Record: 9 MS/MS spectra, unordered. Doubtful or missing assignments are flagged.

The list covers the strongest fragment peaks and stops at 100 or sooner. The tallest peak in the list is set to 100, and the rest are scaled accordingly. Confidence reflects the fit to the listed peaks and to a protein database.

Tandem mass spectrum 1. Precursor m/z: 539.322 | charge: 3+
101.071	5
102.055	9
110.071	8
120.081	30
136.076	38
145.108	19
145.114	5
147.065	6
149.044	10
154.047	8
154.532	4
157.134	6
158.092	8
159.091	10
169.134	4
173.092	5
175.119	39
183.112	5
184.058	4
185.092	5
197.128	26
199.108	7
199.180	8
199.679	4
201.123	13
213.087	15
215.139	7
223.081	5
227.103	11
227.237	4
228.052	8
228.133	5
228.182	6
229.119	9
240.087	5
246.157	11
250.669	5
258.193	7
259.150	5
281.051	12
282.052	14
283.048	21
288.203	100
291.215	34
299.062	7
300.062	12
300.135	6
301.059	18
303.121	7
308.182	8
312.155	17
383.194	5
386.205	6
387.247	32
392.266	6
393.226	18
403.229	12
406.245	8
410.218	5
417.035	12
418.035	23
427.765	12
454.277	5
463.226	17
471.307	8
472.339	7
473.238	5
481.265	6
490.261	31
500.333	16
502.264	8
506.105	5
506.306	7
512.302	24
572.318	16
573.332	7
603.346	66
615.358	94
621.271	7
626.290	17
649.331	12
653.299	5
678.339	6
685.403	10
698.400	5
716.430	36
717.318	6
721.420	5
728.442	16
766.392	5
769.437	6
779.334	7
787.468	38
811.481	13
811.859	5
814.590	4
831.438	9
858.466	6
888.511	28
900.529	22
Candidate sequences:
1. K[iTRAQ4plex]NIDLTAIISDLR (0.98)
Molecular formula: C68[13C]3H126N19[15N]O22 | Explained intensity: 50% | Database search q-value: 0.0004 | Protein match: Outer dense fiber protein 2 (Odf2, A3KGV1)
Interpreted peaks: y1 at 175.119, y2 at 288.203, y3 at 403.229, y4 at 490.261, y5 at 603.346, y6 at 716.430, y7 at 787.468, y8 at 888.511, b2 at 387.247, b3 at 500.333, b3^2 at 250.669, b4 at 615.358, b4^2 at 308.182, b5 at 728.442, b7 at 900.529, b12^2 at 721.420, y1-NH3 at 158.092, y3-NH3 at 386.205, y4-NH3 at 473.238, b6-H2O at 811.481, b6-H2O^2 at 406.245, a3 at 472.339, TA internal at 173.092, IS-H2O internal at 183.112, LT-H2O internal at 197.128, IS internal at 201.123, LT internal at 215.139, NI internal at 228.133, ID internal at 229.119, cleaved tag at 145.108

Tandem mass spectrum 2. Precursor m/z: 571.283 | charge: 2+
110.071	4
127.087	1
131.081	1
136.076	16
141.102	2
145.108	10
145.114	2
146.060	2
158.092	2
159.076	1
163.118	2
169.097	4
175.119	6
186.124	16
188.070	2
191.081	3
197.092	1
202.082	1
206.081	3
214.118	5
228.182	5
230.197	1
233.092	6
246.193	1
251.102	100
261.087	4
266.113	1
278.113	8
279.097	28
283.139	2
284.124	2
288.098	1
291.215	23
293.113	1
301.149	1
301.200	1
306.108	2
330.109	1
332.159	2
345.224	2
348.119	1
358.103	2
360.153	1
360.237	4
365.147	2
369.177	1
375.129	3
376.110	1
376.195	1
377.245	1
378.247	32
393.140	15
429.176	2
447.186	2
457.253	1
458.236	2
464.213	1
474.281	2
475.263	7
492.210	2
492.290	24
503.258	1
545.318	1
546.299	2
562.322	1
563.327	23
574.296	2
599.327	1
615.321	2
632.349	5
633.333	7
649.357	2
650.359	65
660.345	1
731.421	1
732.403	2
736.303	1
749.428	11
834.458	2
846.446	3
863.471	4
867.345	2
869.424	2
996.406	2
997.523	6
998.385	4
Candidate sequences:
1. DYNVSANSK[iTRAQ4plex] (0.99)
Molecular formula: C45[13C]3H76N13[15N]O18 | Explained intensity: 81% | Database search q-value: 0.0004 | Protein match: L-lactate dehydrogenase C chain (Ldhc, P00342)
Interpreted peaks: y1 at 291.215, y2 at 378.247, y3 at 492.290, y4 at 563.327, y5 at 650.359, y6 at 749.428, y7 at 863.471, b2 at 279.097, b3 at 393.140, b4 at 492.210, y2-H2O at 360.237, y3-H2O at 474.281, y3-NH3 at 475.263, y4-H2O at 545.318, y4-NH3 at 546.299, y5-H2O at 632.349, y5-NH3 at 633.333, y6-H2O at 731.421, y6-NH3 at 732.403, y7-NH3 at 846.446, b2-H2O at 261.087, b3-H2O at 375.129, b3-NH3 at 376.110, a2 at 251.102, a3 at 365.147, a4 at 464.213, SA-CO internal at 131.081, SA internal at 159.076, NV-CO internal at 186.124, NS internal at 202.082, NV internal at 214.118, YN internal at 278.113, NVS-H2O internal at 283.139, NVS internal at 301.149, SANS internal at 360.153, Y immonium at 136.076, cleaved tag at 145.108

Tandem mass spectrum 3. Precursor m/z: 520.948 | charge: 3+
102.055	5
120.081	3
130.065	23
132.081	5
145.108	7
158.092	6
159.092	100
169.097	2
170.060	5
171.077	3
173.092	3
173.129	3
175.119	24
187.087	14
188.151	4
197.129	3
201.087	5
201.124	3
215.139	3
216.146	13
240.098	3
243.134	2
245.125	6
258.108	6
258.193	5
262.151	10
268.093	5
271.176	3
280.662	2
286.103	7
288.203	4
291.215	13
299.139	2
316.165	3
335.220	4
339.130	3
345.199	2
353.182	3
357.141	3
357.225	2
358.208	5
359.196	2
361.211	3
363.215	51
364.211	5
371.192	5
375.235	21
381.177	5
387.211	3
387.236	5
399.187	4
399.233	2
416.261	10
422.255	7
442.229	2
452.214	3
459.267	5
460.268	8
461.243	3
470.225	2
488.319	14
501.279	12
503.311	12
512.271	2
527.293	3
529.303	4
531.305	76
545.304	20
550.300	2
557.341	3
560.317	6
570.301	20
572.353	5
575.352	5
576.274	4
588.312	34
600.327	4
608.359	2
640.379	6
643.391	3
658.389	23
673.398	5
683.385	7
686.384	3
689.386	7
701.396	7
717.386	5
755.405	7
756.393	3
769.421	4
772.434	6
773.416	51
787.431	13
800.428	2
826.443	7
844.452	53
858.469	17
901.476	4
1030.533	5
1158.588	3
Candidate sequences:
1. [iTRAQ4plex]-AFPAWADT[Dehydrated]SILSR (0.85)
2. [iTRAQ4plex]-AFPAWADTS[Dehydrated]ILSR (0.05)
Molecular formula: C70[13C]3H109N18[15N]O19 | Explained intensity: 61% | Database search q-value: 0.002 | Protein match: Methylmalonate-semialdehyde/malonate-semialdehyde dehydrogenase [acylating], mitochondrial (Aldh6a1, Q9EQ20)
Interpreted peaks (top candidate): y1 at 175.119, y2 at 262.151, y3 at 375.235, y4 at 488.319, y5 at 575.352, y6 at 658.389, y7 at 773.416, y7^2 at 387.211, y8 at 844.452, y9 at 1030.533, b1 at 216.146, b2 at 363.215, b3 at 460.268, b4 at 531.305, b5 at 717.386, y1-NH3 at 158.092, y2-NH3 at 245.125, y3-H2O at 357.225, y3-NH3 at 358.208, y5-H2O at 557.341, y6-H2O at 640.379, y7-H2O at 755.405, y7-NH3 at 756.393, y8-H2O at 826.443, a1 at 188.151, a2 at 335.220, a4 at 503.311, a5 at 689.386, PA internal at 169.097, T[Dehydrated]S internal at 171.077, SI-CO internal at 173.129, SI internal at 201.124, DT[Dehydrated]S-H2O internal at 268.093, DT[Dehydrated]S internal at 286.103, FPA internal at 316.165, ADT[Dehydrated]S internal at 357.141, DT[Dehydrated]SI internal at 399.187, F immonium at 120.081, W immonium at 159.092, cleaved tag at 145.108

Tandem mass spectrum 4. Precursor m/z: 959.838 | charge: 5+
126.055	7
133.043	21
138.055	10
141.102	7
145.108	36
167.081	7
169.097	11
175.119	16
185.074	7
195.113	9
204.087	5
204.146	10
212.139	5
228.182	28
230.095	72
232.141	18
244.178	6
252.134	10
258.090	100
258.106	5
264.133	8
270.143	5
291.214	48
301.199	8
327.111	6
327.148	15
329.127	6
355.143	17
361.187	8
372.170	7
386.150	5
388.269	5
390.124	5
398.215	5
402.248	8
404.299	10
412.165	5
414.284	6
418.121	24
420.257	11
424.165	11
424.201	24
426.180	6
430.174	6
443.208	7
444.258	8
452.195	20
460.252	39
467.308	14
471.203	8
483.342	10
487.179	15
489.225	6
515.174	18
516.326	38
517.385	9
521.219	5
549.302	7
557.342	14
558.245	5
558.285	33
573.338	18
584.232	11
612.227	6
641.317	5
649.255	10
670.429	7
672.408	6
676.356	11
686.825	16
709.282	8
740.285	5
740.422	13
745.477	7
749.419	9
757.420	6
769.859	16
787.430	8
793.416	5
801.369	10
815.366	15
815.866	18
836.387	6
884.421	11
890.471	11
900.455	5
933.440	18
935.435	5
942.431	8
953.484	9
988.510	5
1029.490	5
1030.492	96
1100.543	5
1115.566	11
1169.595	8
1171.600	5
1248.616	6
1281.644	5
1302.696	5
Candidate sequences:
1. [iTRAQ4plex]-SPC[Carbamidomethyl]C[Carbamidomethyl]PPK[iTRAQ4plex]PC[Carbamidomethyl]PC[Carbamidomethyl]PPPC[Carbamidomethyl]PC[Carbamidomethyl]PC[Carbamidomethyl]PATC[Carbamidomethyl]PC[Carbamidomethyl]PLK[iTRAQ4plex]PPC[Carbamidomethyl]C[Carbamidomethyl]PQK[iTRAQ4plex] as its M+2 isotope (0.90)
Molecular formula: C190[13C]12H322N54[15N]4O54S11 | Explained intensity: 46% | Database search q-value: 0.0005 | Protein match: Sperm mitochondrial-associated cysteine-rich protein (Smcp, P15265)
Interpreted peaks: y1 at 291.214, y3 at 516.326, y4 at 676.356, y5 at 836.387, y6 at 933.440, y7 at 1030.492, y8 at 1302.696, b1 at 232.141, b3 at 489.225, b4 at 649.255, b7 at 1115.566, b7^2 at 558.285, b9^2 at 686.825, b11^2 at 815.366, y2-NH3 at 402.248, a1 at 204.146, a2 at 301.199, PAT-H2O internal at 252.134, PAT internal at 270.143, C[Carbamidomethyl]PA internal at 329.127, C[Carbamidomethyl]PP internal at 355.143, C[Carbamidomethyl]PQ internal at 386.150, PC[Carbamidomethyl]C[Carbamidomethyl] internal at 418.121, PC[Carbamidomethyl]PA internal at 426.180, C[Carbamidomethyl]PAT internal at 430.174, PC[Carbamidomethyl]PP internal at 452.195, PPK[iTRAQ4plex] internal at 467.308, PLK[iTRAQ4plex] internal at 483.342, PC[Carbamidomethyl]C[Carbamidomethyl]P internal at 515.174, PC[Carbamidomethyl]C[Carbamidomethyl]PP internal at 612.227, PC[Carbamidomethyl]PC[Carbamidomethyl]PP internal at 709.282, PPC[Carbamidomethyl]C[Carbamidomethyl]PQ internal at 740.285, PC[Carbamidomethyl]PLK[iTRAQ4plex] internal at 740.422, PC[Carbamidomethyl]C[Carbamidomethyl]PPK[iTRAQ4plex] internal at 884.421, C(cam) immonium at 133.043, cleaved tag at 145.108, b11^2 isotope at 815.866

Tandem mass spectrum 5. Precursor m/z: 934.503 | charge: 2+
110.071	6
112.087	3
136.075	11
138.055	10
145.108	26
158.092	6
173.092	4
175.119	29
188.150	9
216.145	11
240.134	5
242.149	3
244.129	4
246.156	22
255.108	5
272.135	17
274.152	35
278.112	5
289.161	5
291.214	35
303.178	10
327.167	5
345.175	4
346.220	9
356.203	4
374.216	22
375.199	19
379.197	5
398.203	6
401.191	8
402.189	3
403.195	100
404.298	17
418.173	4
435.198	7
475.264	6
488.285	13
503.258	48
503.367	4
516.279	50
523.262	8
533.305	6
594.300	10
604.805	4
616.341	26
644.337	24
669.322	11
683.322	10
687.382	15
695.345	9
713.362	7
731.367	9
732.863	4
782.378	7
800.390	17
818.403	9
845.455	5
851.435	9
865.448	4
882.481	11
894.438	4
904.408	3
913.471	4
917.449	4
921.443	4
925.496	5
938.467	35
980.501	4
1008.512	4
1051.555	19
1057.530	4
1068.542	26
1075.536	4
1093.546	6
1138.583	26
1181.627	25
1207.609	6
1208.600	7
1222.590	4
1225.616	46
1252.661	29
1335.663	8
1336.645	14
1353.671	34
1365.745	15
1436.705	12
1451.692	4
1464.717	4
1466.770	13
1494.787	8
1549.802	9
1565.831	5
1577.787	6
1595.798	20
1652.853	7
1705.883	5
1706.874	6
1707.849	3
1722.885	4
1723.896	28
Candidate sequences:
1. [iTRAQ4plex]-ASAELALGENNEVLK[iTRAQ4plex] + a sodium ion in place of a proton (+21.982 Da) (site open) (0.90)
Protein match: Aspartate aminotransferase, mitochondrial (Got2, P05202)
Interpreted peaks: y1 at 291.214, y2 at 404.298, y3 at 503.367, y6 at 882.481, y8 at 1068.542, y9 at 1181.627, y10 at 1252.661, y11 at 1365.745, y12 at 1494.787, y13 at 1565.831, y14 at 1652.853, b1 at 216.145, b2 at 303.178, b3 at 374.216, b4 at 503.258, b5 at 616.341, b6 at 687.382, b13 at 1464.717, b14 at 1577.787, y6-NH3 at 865.448, b3-H2O at 356.203, a1 at 188.150, a3 at 346.220, a4 at 475.264, a13 at 1436.705, a14 at 1549.802, prec-H2O^2 at 925.496, ALG internal at 242.149, cleaved tag at 145.108

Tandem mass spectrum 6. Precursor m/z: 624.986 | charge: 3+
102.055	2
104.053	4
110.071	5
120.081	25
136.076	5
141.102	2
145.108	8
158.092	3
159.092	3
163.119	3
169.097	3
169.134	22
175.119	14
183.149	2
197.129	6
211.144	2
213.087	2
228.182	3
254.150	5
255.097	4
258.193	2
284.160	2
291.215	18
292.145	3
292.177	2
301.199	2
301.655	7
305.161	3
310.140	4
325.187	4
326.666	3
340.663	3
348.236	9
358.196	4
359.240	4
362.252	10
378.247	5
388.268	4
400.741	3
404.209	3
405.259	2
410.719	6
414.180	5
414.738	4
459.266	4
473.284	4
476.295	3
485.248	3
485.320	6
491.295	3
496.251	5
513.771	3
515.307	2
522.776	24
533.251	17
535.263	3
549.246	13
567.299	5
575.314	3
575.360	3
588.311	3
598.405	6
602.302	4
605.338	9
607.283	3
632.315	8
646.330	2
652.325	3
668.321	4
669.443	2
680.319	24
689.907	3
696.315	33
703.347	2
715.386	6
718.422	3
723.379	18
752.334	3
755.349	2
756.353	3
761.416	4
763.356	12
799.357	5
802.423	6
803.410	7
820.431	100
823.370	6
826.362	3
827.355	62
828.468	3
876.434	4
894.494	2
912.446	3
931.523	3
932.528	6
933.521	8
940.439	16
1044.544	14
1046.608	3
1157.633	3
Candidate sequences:
1. [iTRAQ4plex]-MQEFM[Oxidation]ILPVGASSFR (0.80)
2. [iTRAQ4plex]-M[Oxidation]QEFMILPVGASSFR (0.20)
Interpreted peaks (top candidate): y1 at 175.119, y4 at 496.251, y7 at 723.379, y8 at 820.431, y8^2 at 410.719, y9 at 933.521, y10 at 1046.608, b2 at 404.209, b3 at 533.251, b4 at 680.319, b5 at 827.355, b6 at 940.439, y1-NH3 at 158.092, y2-NH3 at 305.161, y6-NH3 at 607.283, y8-H2O at 802.423, y8-NH3 at 803.410, y11-H2O^2 at 588.311, b5-CH4SO at 763.356, a4 at 652.325, a5 at 799.357, a6 at 912.446, PV-CO internal at 169.134, LP-CO internal at 183.149, PV internal at 197.129, LP internal at 211.144, PVG internal at 254.150, PVGA internal at 325.187, E immonium at 102.055, M immonium at 104.053, F immonium at 120.081, cleaved tag at 145.108

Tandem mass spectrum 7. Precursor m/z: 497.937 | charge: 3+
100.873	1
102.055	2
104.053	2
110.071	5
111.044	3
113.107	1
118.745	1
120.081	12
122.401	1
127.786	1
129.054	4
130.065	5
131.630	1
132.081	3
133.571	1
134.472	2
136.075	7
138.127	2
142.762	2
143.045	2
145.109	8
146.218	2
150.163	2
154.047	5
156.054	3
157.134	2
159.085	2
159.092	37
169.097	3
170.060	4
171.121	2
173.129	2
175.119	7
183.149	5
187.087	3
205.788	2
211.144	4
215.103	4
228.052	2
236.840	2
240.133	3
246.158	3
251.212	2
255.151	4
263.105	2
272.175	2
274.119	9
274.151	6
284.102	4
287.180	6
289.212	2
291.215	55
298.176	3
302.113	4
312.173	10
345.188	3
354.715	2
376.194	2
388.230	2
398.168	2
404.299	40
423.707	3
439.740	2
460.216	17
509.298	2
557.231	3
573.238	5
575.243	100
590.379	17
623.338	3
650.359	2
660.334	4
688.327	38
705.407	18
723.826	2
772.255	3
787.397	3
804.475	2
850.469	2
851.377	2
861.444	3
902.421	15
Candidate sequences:
1. [iTRAQ4plex]-EADDIVN[Deamidated]WLK[iTRAQ4plex] (0.99)
Molecular formula: C62[13C]6H106N14[15N]2O21 | Explained intensity: 69% | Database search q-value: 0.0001 | Protein match: Protein disulfide-isomerase (P4hb, P09103)
Interpreted peaks: y1 at 291.215, y2 at 404.299, y3 at 590.379, y4 at 705.407, y5 at 804.475, b1 at 274.151, b2 at 345.188, b3 at 460.216, b4 at 575.243, b5 at 688.327, b6 at 787.397, b7 at 902.421, y3-NH3^2 at 287.180, b4-H2O at 557.231, a1 at 246.158, a5 at 660.334, VN[Deamidated] internal at 215.103, N[Deamidated]W-CO internal at 274.119, N[Deamidated]W internal at 302.113, E immonium at 102.055, W immonium at 159.092, cleaved tag at 145.109

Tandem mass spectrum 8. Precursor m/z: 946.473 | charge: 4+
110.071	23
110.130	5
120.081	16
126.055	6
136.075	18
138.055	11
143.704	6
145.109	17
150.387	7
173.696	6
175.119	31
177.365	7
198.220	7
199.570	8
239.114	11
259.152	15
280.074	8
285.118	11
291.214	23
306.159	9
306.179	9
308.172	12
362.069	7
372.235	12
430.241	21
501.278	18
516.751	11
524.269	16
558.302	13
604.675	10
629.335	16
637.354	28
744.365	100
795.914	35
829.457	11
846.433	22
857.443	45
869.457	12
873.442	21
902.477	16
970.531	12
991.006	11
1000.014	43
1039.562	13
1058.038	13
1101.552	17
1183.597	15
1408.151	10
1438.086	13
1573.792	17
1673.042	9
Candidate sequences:
1. [iTRAQ4plex]-NLEGADILSNTFYSN[Deamidated]GLHTPYETTIRPTASQAR (0.85)
Molecular formula: C162[13C]3H256N45[15N]O56 | Explained intensity: 61% | Protein match: Sperm-associated microtubule inner protein 4 (Spmip4, Q9D5Y0)
Interpreted peaks: y1 at 175.119, y14^2 at 795.914, y15^2 at 846.433, y18^2 at 1000.014, b1 at 259.152, b2 at 372.235, b3 at 501.278, b4 at 558.302, b5 at 629.335, b6 at 744.365, b7 at 857.443, b8 at 970.531, y8-NH3 at 869.457, y14-NH3 at 1573.792, y18-H2O^2 at 991.006, b9-H2O at 1039.562, a7 at 829.457, HT internal at 239.114, GLH internal at 308.172, H immonium at 110.071, F immonium at 120.081, Y immonium at 136.075, cleaved tag at 145.109

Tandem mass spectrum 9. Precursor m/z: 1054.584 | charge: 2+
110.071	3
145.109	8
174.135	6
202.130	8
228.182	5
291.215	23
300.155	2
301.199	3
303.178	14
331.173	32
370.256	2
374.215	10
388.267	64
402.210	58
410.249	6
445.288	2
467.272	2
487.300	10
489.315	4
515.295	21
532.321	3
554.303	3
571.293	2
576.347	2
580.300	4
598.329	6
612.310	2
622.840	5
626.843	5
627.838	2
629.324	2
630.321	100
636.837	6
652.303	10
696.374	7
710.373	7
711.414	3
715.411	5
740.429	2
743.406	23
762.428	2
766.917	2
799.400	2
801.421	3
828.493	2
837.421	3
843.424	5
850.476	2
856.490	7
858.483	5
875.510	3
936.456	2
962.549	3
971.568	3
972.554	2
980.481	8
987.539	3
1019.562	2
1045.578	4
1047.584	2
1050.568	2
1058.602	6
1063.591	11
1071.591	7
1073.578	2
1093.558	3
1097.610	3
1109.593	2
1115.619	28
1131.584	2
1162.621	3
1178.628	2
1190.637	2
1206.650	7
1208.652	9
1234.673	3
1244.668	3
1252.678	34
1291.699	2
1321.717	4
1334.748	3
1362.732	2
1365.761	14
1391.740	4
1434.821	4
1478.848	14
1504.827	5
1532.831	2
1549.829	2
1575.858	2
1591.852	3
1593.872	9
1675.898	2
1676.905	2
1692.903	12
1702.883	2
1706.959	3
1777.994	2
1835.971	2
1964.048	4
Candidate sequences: no peptide assigned

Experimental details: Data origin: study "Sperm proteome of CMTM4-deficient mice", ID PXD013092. Organism: Mus musculus. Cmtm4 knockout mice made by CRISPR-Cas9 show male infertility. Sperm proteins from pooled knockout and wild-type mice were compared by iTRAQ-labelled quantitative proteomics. Sample details: material: sperm; itraq mix: Cmtm4 knockout and wild type. enzyme=trypsin. The instrument used was Q Exactive.